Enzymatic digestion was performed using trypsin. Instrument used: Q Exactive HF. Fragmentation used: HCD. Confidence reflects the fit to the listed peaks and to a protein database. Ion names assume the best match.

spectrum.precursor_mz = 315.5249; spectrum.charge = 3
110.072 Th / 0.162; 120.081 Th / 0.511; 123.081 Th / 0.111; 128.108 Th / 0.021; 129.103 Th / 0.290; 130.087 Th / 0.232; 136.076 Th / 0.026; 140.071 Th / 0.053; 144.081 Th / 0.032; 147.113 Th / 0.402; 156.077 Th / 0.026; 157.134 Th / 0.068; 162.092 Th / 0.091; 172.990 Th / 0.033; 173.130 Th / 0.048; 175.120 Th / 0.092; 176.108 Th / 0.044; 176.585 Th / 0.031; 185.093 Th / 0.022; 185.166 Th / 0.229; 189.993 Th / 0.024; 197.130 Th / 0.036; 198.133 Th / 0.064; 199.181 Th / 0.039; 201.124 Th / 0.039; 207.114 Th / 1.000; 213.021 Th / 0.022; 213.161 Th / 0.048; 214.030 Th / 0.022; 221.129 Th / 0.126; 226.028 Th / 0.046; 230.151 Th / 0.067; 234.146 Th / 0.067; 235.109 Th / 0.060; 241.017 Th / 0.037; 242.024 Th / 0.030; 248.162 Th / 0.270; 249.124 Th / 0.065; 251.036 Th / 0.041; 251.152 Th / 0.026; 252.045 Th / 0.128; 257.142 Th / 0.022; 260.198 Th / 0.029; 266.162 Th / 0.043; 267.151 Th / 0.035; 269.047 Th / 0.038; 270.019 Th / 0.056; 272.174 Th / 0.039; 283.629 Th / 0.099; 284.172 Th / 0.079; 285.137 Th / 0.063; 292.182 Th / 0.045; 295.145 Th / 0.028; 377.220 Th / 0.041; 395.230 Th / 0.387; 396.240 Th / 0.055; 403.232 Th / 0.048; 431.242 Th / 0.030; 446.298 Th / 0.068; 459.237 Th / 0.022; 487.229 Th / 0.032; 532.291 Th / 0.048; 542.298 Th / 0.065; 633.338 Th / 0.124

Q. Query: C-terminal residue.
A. Lysine [K].

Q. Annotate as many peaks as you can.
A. 147.113 -> y1 +K, 284.172 -> y2 +H, 431.242 -> y3 +F, 532.291 -> y4 +T, 633.338 -> y5 +T, 213.161 -> b2 +VL, 129.103 -> y1-H2O, 130.087 -> y1-NH3, 266.162 -> y2-H2O, 185.166 -> a2, 487.229 -> internal TTFH, 110.072 -> imm. H, 120.081 -> imm. F

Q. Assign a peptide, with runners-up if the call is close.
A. VLVTTFHK (confident, 99%)

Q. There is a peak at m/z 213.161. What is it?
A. m/z 213.161 is identified as b2, representing the first 2 residues (VL), charge 1+.